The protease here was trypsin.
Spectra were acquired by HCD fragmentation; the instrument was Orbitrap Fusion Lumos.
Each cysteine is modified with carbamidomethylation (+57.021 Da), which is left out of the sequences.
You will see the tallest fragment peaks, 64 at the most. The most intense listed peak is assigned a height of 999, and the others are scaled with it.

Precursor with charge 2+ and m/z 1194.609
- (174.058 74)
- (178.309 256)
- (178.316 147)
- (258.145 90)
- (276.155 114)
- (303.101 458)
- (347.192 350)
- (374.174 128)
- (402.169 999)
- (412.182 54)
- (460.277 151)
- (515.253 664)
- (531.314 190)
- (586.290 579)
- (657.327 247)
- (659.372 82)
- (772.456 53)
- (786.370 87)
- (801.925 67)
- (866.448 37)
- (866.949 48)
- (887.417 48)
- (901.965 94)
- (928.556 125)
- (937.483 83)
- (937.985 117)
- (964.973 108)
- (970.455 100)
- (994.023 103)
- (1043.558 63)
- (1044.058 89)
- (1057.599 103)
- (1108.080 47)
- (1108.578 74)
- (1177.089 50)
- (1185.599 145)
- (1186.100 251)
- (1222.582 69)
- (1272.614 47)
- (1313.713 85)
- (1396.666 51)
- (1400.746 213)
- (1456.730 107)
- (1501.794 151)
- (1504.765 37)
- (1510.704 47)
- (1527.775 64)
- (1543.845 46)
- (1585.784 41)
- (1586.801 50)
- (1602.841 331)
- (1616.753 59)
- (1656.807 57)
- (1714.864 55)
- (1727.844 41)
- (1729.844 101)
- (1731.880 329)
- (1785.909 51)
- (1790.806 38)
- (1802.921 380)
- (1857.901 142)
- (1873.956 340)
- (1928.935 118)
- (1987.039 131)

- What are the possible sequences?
  (ac)-MEVLAAETTSQQERLQAIAEK 0.99

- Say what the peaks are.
  y2 (276.155); y3 (347.192); y4 (460.277); y5 (531.314); y6 (659.372); y7 (772.456); y8 (928.556); y9 (1057.599); y11 (1313.713); y12 (1400.746); y13 (1501.794); y14 (1602.841); y14(2+) (801.925); y15 (1731.880); y15(2+) (866.448); y16 (1802.921); y16(2+) (901.965); y17 (1873.956); y17(2+) (937.483); y18 (1987.039); y18(2+) (994.023); y19(2+) (1043.558); y20(2+) (1108.080); b1 (174.058); b2 (303.101); b3 (402.169); b4 (515.253); b5 (586.290); b6 (657.327); b7 (786.370); b8 (887.417); b14 (1616.753); b15 (1729.844); b16 (1857.901); b17 (1928.935); b17(2+) (964.973); y2-H2O (258.145); y15-NH3 (1714.864); y16-NH3 (1785.909); b9-H2O (970.455); a3 (374.174); precursor-H2O(2+) (1185.599); precursor-NH3(2+) (1186.100); y15(2+) M+1 (866.949); y17(2+) M+1 (937.985); y19(2+) M+1 (1044.058); y20(2+) M+1 (1108.578)

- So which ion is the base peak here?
  mz=402.169; ion=b3; description=the first 3 residues (MEV), charge 1+

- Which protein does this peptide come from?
  Paralemmin-1 (PALM, O75781), residues 1 to 21.